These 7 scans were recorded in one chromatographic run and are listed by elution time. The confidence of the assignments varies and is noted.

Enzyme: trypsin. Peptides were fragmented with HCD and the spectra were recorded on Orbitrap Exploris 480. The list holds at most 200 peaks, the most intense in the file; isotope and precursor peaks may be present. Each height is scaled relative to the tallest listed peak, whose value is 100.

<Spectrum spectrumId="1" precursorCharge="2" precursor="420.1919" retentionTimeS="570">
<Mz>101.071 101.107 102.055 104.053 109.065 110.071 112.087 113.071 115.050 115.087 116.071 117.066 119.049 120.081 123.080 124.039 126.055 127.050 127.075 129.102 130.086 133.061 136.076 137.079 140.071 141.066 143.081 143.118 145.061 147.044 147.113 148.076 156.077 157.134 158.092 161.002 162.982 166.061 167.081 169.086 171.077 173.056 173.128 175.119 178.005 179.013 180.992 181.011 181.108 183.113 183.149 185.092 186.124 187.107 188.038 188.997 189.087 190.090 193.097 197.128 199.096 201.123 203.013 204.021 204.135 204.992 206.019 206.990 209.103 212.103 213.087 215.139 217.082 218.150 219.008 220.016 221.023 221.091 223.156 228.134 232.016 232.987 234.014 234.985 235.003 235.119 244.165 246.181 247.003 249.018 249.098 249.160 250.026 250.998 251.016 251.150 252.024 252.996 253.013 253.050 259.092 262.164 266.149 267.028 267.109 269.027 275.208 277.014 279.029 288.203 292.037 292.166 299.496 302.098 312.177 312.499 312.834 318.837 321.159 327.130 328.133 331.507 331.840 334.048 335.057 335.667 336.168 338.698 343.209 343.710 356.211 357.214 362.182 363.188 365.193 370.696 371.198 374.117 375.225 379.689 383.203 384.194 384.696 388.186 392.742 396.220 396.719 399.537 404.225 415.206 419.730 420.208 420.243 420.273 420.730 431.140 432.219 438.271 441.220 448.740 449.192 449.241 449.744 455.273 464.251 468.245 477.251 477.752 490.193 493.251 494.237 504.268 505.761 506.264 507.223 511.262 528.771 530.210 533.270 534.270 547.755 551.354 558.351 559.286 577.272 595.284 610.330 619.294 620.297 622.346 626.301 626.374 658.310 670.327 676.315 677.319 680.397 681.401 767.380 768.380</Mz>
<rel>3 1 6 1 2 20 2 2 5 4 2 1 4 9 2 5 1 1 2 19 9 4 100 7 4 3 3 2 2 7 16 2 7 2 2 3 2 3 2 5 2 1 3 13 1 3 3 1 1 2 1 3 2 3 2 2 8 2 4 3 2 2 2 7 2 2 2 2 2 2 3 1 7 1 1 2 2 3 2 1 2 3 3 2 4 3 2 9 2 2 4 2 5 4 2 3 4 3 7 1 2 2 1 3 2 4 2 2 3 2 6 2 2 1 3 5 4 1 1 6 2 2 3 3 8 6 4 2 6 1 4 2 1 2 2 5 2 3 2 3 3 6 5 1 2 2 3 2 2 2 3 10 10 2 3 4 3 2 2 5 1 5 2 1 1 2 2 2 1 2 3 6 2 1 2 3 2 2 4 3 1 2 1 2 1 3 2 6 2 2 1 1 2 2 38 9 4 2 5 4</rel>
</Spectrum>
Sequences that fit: {"YGDEQ[Deamidated]VK": "very strong"}
Identified fragments:
imm(Y): 136.08
y6: 676.32
y1-H2O: 129.10
y1: 147.11
y6 isotope: 677.32
y2: 246.18
y1-NH3: 130.09
imm(Y) isotope: 137.08
y5: 619.29
y4: 504.27
imm(E): 102.06
internal GDEQ[Deamidated]: 431.14
a2: 193.10
b2: 221.09
internal DEQ[Deamidated]: 374.12
y5 isotope: 620.30
y3: 375.23
y3-H2O: 357.21
y6-H2O: 658.31
internal GDE: 302.10
imm(K): 101.11

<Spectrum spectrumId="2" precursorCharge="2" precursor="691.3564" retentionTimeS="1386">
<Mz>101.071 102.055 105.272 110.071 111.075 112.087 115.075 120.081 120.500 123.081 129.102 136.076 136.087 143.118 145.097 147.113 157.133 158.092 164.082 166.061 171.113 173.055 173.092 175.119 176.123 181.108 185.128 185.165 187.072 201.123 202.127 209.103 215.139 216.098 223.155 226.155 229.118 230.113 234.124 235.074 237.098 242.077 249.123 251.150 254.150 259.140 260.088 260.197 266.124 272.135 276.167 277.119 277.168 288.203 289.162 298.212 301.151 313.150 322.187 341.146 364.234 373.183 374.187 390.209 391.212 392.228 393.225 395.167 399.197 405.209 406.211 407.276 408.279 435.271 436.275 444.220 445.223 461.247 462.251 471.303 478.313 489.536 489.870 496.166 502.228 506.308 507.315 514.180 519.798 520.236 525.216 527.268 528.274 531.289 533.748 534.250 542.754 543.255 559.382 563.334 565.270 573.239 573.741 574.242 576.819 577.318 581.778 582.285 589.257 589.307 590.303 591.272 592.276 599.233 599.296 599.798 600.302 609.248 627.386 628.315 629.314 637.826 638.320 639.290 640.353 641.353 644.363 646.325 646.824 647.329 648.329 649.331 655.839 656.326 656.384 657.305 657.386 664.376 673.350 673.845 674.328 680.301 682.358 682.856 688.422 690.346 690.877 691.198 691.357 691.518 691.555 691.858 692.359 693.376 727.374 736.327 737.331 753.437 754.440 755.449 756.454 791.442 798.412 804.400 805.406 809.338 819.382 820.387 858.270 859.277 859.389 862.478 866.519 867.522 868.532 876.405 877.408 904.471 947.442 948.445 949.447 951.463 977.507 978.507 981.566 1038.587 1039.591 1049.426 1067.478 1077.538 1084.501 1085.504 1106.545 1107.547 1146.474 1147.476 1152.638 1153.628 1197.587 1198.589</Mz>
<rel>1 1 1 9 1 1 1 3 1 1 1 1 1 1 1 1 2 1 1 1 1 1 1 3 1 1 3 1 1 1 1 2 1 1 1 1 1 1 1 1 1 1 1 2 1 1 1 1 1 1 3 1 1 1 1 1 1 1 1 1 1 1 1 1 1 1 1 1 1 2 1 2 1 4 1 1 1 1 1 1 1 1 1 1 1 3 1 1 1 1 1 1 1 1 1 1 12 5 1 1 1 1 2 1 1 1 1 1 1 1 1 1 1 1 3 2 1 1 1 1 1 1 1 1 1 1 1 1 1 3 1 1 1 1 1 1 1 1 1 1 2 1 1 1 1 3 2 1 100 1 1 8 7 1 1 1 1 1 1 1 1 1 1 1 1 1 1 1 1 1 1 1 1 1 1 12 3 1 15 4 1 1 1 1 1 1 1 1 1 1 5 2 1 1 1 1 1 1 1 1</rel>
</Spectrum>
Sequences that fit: {"ALLHAGEVADQ[Deamidated]TR": "very strong"}
Identified fragments:
precursor++: 691.36
y9: 947.44
y10++: 542.75
y8: 876.41
imm(H): 110.07
precursor++ isotope: 691.86
precursor++ 2nd isotope: 692.36
y10: 1084.50
y10++ isotope: 543.26
y9 isotope: 948.45
b4: 435.27
y11++: 599.30
y1: 175.12
y8 isotope: 877.41
b2: 185.13
y2: 276.17
b5: 506.31
y12-NH3++: 647.33
a4: 407.28
internal HA: 209.10
internal LH: 251.15
y3: 405.21
y10 isotope: 1085.50
a2: 157.13
y11++ isotope: 599.80
precursor-H2O++: 682.36
y7: 819.38
a5: 478.31
internal LH-CO: 223.16
internal EV-CO: 201.12
y5: 591.27
internal LHA: 322.19
y11: 1197.59
b10: 977.51
internal EV: 229.12
internal VA-CO: 143.12
y12++: 655.84
b11: 1106.55
y10-H2O++: 533.75
precursor-H2O++ isotope: 682.86
internal HA-CO: 181.11
internal VA: 171.11
b3: 298.21
y4: 520.24
b8: 791.44
b6: 563.33
imm(R-NH3): 112.09
b4 isotope: 436.28
y11 isotope: 1198.59
y1-NH3: 158.09
y1 isotope: 176.12
b5 isotope: 507.32
imm(E): 102.06
y4-H2O: 502.23
internal HAGE: 395.17
b9: 862.48
y2 isotope: 277.17
imm(H) isotope: 111.08
a4 isotope: 408.28
b11 isotope: 1107.55
y3 isotope: 406.21
y5 isotope: 592.28
y2-NH3: 259.14
y9 2nd isotope: 949.45
b10 isotope: 978.51
y10-H2O++ isotope: 534.25
y7 isotope: 820.39
internal LLH: 364.23
internal GE: 187.07
internal HAG: 266.12
y10-NH3: 1067.48
y11++ 2nd isotope: 600.30
internal EV-CO isotope: 202.13

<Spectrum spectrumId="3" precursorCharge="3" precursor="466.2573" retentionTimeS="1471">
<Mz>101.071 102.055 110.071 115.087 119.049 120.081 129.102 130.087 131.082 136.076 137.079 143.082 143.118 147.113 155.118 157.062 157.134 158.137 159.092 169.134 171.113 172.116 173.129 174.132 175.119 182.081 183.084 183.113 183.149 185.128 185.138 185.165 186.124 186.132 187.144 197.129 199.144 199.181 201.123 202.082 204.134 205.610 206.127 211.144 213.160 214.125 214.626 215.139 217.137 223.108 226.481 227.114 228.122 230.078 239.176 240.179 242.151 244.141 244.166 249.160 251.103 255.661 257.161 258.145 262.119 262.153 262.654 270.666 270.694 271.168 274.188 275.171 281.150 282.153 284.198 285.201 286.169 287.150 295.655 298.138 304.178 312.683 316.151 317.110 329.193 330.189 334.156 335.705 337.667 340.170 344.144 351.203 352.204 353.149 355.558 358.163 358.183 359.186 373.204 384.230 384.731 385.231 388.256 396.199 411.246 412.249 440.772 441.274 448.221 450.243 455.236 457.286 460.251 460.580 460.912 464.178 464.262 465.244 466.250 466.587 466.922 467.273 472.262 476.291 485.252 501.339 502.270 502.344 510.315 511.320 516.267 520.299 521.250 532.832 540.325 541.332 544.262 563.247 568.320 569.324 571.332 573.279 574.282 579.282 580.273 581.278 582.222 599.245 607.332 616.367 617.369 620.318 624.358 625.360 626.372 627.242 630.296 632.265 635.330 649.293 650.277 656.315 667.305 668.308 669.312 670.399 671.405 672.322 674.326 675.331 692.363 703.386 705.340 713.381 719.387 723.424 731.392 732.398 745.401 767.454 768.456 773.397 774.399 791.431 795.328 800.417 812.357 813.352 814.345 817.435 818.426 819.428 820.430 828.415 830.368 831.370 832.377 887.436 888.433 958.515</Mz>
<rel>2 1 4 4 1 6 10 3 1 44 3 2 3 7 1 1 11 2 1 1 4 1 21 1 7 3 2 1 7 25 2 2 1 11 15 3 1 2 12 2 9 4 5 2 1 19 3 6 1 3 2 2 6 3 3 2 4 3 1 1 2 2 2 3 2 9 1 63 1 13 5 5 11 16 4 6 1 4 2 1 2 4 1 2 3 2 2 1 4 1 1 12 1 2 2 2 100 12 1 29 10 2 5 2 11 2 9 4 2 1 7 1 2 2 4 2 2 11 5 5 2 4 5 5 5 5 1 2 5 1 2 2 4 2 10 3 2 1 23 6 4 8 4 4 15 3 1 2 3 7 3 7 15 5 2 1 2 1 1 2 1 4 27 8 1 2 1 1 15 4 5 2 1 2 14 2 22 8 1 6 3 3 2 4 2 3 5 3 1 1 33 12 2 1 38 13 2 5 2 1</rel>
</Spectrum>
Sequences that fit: {"FRPGDTVNVHVR": "moderate"}
Identified fragments:
y5: 624.36
b6: 674.33
y3: 411.25
b5: 573.28
y1: 175.12
imm(F): 120.08
y4: 510.32
b8: 887.44
precursor+++: 466.25
y3++: 206.13
y5 isotope: 625.36
precursor+++ isotope: 466.59
y2: 274.19
imm(H): 110.07
b6 isotope: 675.33
b6-H2O: 656.32
b5 isotope: 574.28
y5++: 312.68
b2-NH3: 287.15
b6++: 337.67
b7: 773.40
y5-NH3: 607.33
y2-NH3: 257.16
y4++: 255.66
precursor-H2O+++: 460.25
b8 isotope: 888.43
y6: 723.42
y3 isotope: 412.25
b2: 304.18
precursor+++ 2nd isotope: 466.92
b7 isotope: 774.40
y4 isotope: 511.32
b2-H2O: 286.17
a7: 745.40

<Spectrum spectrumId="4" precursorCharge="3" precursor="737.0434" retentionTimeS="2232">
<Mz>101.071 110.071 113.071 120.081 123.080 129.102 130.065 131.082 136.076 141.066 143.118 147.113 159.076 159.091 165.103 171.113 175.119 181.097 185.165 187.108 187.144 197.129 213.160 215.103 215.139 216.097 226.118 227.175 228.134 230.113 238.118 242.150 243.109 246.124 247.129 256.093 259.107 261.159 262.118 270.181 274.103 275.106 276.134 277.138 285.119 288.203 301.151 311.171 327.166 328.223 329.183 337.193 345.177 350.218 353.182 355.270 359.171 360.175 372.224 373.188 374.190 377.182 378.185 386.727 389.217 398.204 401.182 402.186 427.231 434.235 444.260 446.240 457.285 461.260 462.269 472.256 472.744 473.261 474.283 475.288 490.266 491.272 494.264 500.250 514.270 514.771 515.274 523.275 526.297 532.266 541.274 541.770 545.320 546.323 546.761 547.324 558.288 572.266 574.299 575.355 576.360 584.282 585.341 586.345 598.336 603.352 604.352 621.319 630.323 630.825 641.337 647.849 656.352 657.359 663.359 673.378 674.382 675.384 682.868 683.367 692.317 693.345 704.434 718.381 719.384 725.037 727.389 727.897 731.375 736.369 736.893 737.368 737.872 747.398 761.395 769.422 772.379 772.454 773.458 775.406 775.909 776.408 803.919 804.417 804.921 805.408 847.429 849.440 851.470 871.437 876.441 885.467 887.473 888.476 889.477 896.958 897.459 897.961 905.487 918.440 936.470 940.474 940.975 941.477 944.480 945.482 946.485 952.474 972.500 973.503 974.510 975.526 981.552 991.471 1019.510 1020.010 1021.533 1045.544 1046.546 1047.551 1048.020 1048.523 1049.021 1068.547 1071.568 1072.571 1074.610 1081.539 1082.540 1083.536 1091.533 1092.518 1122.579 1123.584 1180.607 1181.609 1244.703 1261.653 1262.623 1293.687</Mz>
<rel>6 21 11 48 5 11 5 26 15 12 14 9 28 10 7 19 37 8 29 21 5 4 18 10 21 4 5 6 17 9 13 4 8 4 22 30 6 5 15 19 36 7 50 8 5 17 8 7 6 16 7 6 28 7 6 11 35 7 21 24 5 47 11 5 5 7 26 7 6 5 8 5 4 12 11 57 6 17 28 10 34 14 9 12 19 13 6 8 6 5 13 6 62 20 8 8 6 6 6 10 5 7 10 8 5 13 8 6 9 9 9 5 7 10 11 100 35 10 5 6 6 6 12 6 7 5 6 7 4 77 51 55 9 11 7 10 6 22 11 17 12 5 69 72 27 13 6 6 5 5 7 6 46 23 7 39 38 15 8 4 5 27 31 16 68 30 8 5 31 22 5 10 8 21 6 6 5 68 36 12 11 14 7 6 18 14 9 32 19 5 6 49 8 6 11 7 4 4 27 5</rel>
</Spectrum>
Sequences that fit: {"LGGTSWGGQALVHPSSEAAVQR isolated at M+1": "very strong"}
Identified fragments:
y16++ isotope: 804.42
y16++: 803.92
y9: 944.48
y17++: 896.96
y17++ isotope: 897.46
y1: 175.12
y10: 1081.54
y18++ isotope: 940.98
y9 isotope: 945.48
y16++ 2nd isotope: 804.92
y18++: 940.47
imm(H): 110.07
b2: 171.11
y10 isotope: 1082.54
y15++: 775.41
b3: 228.13
y18++ 2nd isotope: 941.48
y17++ 2nd isotope: 897.96
a2: 143.12
y21++ isotope: 1048.52
y10++: 541.27
y15++ isotope: 775.91
y21++: 1048.02
y11: 1180.61
imm(W): 159.09
y9 2nd isotope: 946.49
internal GGQ: 243.11
b6-H2O: 584.28
y21++ 2nd isotope: 1049.02
b4-H2O: 311.17
y11 isotope: 1181.61
internal LVH: 350.22
b5-H2O: 398.20
b4: 329.18
y13++ isotope: 683.37
y20++: 1019.51
y9++: 472.74
y8: 847.43
imm(Q): 101.07
y20++ isotope: 1020.01
y10 2nd isotope: 1083.54
y13++: 682.87
y12: 1293.69
y10-H2O++: 532.27
y15++ 2nd isotope: 776.41
internal GGT: 216.10
internal AAV: 242.15

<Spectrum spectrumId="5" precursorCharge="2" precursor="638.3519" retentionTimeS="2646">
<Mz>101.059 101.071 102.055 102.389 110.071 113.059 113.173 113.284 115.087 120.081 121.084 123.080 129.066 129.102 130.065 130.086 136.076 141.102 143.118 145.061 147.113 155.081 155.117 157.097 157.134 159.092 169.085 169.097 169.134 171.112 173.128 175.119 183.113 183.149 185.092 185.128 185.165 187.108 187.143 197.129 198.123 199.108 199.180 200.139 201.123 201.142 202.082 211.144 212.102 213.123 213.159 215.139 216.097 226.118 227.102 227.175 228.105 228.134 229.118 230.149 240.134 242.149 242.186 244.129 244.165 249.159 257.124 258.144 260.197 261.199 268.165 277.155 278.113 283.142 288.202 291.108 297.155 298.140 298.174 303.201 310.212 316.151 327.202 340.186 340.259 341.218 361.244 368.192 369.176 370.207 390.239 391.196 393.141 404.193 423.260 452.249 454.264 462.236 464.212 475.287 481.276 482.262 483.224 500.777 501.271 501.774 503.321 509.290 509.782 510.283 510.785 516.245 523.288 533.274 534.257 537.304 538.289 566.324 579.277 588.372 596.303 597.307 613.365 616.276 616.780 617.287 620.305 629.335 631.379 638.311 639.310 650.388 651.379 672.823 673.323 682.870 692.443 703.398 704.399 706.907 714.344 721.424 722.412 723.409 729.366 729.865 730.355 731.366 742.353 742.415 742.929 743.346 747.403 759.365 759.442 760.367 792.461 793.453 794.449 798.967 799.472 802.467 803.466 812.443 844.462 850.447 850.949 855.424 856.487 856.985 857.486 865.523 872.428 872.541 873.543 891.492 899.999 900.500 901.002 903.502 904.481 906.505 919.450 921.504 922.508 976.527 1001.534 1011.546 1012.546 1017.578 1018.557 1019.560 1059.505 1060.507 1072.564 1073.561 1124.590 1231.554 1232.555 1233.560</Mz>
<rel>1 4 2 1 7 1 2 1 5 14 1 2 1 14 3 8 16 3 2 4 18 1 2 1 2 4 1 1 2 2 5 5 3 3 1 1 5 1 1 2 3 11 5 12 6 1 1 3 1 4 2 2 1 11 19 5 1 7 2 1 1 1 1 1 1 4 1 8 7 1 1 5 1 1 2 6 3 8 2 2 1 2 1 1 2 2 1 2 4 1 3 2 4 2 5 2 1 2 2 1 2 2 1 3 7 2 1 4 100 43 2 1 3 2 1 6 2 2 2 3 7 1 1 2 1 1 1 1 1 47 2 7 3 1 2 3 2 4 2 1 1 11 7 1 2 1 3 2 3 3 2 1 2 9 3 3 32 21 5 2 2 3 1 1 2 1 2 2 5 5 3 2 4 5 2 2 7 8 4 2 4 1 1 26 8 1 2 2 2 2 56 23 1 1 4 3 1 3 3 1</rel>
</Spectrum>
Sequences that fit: {"SGLPQ[Deamidated]AALNYIK": "strong"}
Identified fragments:
y9++: 509.78
y9: 1018.56
y9++ isotope: 510.28
y7: 792.46
y8: 921.50
y9 isotope: 1019.56
internal PQ[Deamidated]: 227.10
y1: 147.11
imm(Y): 136.08
y1-H2O: 129.10
internal LN-CO: 200.14
internal PQ[Deamidated]-CO: 199.11
y6: 721.42
b3: 258.14
internal PQ[Deamidated]A: 298.14
y8 isotope: 922.51
y1-NH3: 130.09
y5: 650.39
y9-NH3++: 501.27
internal LN: 228.13
internal PQ[Deamidated]AALN: 596.30
y2: 260.20
y4: 537.30
y3: 423.26
internal YI: 277.16
internal YI-CO: 249.16
y8-NH3: 904.48
internal PQ[Deamidated]AA: 369.18
b2: 145.06
internal LP-CO: 183.15
internal LP: 211.14
internal GL-CO: 143.12
internal AL-CO: 157.13
internal LNY: 391.20
internal PQ[Deamidated]AAL: 482.26
y9-NH3: 1001.53
y9++ 2nd isotope: 510.79
y9-NH3++ isotope: 501.77
internal ALNY: 462.24
y10++: 566.32
internal GL: 171.11
internal PQ[Deamidated]AALN isotope: 597.31
y2-H2O: 242.19
internal AL: 185.13
internal LN-CO isotope: 201.14
internal PQ[Deamidated] isotope: 228.11
internal NY: 278.11
internal AALN: 370.21
a3: 230.15
internal LPQ[Deamidated]: 340.19
y2 isotope: 261.20
b3-H2O: 240.13
internal GLP: 268.17

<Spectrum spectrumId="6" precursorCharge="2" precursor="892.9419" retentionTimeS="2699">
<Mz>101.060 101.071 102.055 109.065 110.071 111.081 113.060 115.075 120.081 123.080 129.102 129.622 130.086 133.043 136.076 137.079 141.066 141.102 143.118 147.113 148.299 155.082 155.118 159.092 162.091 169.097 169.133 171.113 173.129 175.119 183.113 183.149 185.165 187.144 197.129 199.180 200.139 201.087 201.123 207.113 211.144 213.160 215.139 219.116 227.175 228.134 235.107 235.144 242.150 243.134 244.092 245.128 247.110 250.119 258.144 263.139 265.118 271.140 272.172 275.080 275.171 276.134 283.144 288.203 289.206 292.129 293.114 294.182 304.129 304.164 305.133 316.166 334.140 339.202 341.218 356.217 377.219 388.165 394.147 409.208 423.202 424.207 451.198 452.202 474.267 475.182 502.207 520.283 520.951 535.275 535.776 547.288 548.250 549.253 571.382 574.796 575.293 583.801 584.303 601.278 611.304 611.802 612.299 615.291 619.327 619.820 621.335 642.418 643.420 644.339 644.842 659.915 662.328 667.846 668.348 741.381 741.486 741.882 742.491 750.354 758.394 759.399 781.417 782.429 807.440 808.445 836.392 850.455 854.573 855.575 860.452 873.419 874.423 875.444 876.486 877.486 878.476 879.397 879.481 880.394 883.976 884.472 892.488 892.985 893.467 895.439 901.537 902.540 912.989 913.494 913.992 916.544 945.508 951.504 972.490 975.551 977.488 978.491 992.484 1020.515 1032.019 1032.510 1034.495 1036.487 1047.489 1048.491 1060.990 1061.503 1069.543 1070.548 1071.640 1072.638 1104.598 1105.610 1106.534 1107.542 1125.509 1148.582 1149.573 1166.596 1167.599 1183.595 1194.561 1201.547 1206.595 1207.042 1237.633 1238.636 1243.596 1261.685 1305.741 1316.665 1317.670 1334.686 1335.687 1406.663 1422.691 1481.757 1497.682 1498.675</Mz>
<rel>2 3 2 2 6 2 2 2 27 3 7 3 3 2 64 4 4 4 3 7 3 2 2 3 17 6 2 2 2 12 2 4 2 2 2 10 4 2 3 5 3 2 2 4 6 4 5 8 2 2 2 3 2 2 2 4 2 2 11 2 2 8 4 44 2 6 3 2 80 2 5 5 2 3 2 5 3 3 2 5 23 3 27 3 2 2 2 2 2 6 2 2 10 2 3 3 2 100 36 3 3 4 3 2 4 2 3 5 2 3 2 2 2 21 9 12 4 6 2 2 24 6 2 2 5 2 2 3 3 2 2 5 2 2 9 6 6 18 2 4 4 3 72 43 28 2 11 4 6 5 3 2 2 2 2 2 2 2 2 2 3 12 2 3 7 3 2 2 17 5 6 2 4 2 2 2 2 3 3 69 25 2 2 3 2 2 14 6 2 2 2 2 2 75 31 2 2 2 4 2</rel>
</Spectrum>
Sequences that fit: {"[Delta:H(2)C(2)]-GGYFPAPPVDHFADLR": "strong"}
Identified fragments:
y10++: 583.80
b3: 304.13
y12: 1334.69
y10: 1166.60
imm(Y): 136.08
y2: 288.20
y10++ isotope: 584.30
y12 isotope: 1335.69
imm(F): 120.08
b4: 451.20
y10 isotope: 1167.60
y6: 758.39
a4: 423.20
y12++: 667.85
y9: 1069.54
y11: 1237.63
y13++: 741.38
y1: 175.12
b5: 548.25
y12++ isotope: 668.35
a3: 276.13
internal PA: 169.10
y9++: 535.28
y11 isotope: 1238.64
y13++ isotope: 741.88
imm(H): 110.07
y6 isotope: 759.40
y9 isotope: 1070.55
internal FPA: 316.17
b3 isotope: 305.13
internal PPVD: 409.21
y7: 873.42
imm(Y) isotope: 137.08
b14: 1497.68
internal PA-CO: 141.10
b2: 141.07
y10-NH3: 1149.57
b6-H2O: 601.28
y10-H2O++: 574.80
b4 isotope: 452.20
internal FP: 245.13
y10-H2O: 1148.58
y5: 621.34
a4 isotope: 424.21
y12-NH3: 1317.67
y2 isotope: 289.21
internal PV-CO: 169.13
internal PV: 197.13
y8: 972.49
internal PPV: 294.18
b14 isotope: 1498.68
y13: 1481.76
b5 isotope: 549.25
y9++ isotope: 535.78
y12-H2O: 1316.67
y7 isotope: 874.42
y10-H2O++ isotope: 575.29
y4: 474.27
internal FAD: 334.14

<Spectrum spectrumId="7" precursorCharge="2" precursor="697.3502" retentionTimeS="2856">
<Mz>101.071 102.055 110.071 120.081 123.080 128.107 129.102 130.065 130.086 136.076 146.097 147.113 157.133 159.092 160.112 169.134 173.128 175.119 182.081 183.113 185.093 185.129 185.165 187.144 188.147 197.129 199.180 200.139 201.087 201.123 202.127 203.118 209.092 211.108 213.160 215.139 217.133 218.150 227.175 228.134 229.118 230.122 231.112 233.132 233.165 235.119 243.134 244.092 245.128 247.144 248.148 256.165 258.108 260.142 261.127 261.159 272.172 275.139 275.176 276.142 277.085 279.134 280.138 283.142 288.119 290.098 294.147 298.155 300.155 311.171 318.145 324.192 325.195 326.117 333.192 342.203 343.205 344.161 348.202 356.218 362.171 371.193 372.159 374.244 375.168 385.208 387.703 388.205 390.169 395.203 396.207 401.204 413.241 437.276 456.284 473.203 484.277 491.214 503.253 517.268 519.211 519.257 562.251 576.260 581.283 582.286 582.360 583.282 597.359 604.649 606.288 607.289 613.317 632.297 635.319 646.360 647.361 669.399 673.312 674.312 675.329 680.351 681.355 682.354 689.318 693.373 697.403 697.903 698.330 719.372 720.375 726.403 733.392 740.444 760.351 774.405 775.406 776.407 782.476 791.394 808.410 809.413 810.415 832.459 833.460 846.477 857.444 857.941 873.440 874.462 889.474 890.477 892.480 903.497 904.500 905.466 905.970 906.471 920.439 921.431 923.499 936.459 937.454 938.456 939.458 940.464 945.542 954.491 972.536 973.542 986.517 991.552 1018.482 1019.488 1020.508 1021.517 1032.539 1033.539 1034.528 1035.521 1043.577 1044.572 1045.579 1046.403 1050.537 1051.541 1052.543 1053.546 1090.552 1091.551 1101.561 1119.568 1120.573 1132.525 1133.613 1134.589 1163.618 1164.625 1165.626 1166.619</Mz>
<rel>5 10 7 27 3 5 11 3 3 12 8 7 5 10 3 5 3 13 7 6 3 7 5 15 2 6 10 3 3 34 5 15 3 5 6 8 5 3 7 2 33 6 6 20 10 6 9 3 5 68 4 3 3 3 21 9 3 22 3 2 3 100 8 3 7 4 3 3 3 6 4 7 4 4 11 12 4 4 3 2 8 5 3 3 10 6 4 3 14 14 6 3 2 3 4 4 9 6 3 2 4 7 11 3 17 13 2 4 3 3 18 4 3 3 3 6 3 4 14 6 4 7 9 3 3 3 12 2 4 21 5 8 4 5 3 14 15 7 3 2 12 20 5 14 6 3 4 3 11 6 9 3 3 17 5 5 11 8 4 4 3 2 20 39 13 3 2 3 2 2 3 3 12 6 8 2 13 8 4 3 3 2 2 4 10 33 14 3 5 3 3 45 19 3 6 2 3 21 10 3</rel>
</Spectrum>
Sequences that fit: {"[Delta:H(2)C(2)]-TFSEAIISGEWK": "moderate"}
Identified fragments:
a2: 247.14
y10: 1119.57
imm(F): 120.08
b2: 275.14
y6: 719.37
y10 isotope: 1120.57
y5: 606.29
y8: 903.50
y7: 832.46
y9: 1032.54
y1-H2O: 129.10
y2: 333.19
b5: 562.25
imm(E): 102.06
imm(W): 159.09
y9 isotope: 1033.54
b3: 362.17
internal SEA: 288.12
y4: 519.26
y1: 147.11
b4: 491.21
y7 isotope: 833.46
y8 isotope: 904.50
y6 isotope: 720.38
b4-H2O: 473.20
a2 isotope: 248.15
b6: 675.33
b3-H2O: 344.16
b8-H2O: 857.44
y5 isotope: 607.29
y10-H2O: 1101.56
internal SEAI: 401.20
y1-NH3: 130.09
b2 isotope: 276.14